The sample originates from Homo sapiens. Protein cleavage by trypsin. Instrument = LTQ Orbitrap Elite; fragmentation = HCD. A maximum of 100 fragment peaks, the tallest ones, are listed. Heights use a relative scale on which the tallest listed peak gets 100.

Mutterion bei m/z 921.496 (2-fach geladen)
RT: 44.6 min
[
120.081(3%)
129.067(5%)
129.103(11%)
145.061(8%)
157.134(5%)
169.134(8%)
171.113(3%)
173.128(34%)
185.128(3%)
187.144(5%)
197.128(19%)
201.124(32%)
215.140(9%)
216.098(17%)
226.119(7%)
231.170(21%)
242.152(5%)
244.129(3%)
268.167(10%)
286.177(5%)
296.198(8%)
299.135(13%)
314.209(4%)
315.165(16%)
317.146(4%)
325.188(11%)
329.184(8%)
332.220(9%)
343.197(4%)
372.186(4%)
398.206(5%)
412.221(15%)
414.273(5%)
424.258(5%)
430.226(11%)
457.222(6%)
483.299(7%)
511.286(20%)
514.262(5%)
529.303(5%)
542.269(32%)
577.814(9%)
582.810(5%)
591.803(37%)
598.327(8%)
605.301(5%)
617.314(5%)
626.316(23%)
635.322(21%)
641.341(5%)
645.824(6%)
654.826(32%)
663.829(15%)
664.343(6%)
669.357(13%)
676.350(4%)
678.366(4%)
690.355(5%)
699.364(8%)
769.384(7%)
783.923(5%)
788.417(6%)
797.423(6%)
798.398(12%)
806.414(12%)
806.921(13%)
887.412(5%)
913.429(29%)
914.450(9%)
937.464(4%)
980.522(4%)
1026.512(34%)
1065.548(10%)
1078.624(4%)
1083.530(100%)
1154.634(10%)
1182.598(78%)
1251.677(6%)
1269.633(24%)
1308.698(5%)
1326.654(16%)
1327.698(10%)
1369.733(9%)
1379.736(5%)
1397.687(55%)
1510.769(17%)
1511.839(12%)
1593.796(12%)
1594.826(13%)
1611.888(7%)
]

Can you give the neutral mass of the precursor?
1840.977 Da, obtained as 2 × (m/z − 1.00728).

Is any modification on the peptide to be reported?
Modifications to report: none.

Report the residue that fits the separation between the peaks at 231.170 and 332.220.
A gap of 101.050 fits threonine (T), residue mass 101.048.

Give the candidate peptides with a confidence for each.
KGEPVSAEDLGVSGALTVL
Certainty: 0.99

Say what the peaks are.
y2 (231.170), y3 (332.220), b3 (315.165), b4 (412.221), b5 (511.286), b6 (598.327), b7 (669.357), b8 (798.398), b9 (913.429), b9^2+ (457.222), b10 (1026.512), b11 (1083.530), b11^2+ (542.269), b12 (1182.598), b12^2+ (591.803), b13 (1269.633), b13^2+ (635.322), b14 (1326.654), b14^2+ (663.829), b15 (1397.687), b16 (1510.769), b17^2+ (806.414), y3-18 (314.209), b13-18^2+ (626.316), b14-18^2+ (654.826), b15-18^2+ (690.355), b17-18 (1593.796), int GA (129.067), int SG (145.061), int AL-28 (157.134), int PV-28 (169.134), int LG (171.113), int TV-28 (173.128), int AL (185.128), int LT-28 (187.144), int PV (197.128), int TV (201.124), int LT (215.140), int SGA (216.098), int GVS-18 (226.119), int GAL (242.152), int GVS (244.129), int ALT-18 (268.167), int ALT (286.177), int SGAL (329.184), int GALT (343.197), b17^2+ iso1 (806.921)